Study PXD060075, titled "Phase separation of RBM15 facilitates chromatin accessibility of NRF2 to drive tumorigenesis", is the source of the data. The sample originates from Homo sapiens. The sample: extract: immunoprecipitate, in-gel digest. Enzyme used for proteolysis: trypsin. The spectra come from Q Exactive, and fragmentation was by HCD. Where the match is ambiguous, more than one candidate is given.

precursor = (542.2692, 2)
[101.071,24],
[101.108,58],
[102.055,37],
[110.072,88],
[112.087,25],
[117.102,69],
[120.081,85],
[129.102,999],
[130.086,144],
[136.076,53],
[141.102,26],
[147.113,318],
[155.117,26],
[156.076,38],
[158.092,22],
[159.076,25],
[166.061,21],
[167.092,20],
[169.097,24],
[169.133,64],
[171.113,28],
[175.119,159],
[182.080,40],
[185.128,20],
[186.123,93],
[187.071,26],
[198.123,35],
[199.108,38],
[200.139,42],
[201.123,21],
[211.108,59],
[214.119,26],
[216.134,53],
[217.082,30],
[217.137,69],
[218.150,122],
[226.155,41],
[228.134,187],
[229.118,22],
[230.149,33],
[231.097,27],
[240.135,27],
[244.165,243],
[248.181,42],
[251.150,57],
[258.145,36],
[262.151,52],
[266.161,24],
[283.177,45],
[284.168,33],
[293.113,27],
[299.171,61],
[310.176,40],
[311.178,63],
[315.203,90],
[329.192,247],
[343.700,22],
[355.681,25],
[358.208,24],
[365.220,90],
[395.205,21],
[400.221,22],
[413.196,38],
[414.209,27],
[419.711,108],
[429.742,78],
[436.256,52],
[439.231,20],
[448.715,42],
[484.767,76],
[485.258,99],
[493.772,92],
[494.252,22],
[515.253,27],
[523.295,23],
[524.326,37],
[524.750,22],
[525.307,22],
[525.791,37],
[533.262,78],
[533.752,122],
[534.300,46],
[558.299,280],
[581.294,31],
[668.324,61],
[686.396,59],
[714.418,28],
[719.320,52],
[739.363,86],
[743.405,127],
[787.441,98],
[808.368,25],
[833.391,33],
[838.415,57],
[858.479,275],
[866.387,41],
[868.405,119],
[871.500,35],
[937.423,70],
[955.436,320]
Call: KSEASSEFAK, confident, 99%
PTMs: none
Explained intensity: 40%
Bond coverage: 8 of 9
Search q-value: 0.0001
Protein: Pre-mRNA-splicing factor ATP-dependent RNA helicase PRP16 (DHX38, Q92620)
Residues whose order the peaks leave open: S6-E7
Fragment matches: a1+ at 101.108, E immonium at 102.055, F immonium at 120.081, y1-H2O+ at 129.102, y1-NH3+ at 130.086, y1+ at 147.113, b2-H2O+ at 198.123, b2-NH3+ at 199.108, y2-H2O+ at 200.139, y2-NH3+ at 201.123, b2+ at 216.134, y2+ at 218.150, y3+ at 365.220, p-H2O++ at 533.262, p-NH3++ at 533.752, y5+ at 581.294, y6+ at 668.324, b7+ at 719.320, y7+ at 739.363, b8+ at 866.387, y8+ at 868.405, b9+ at 937.423, y9+ at 955.436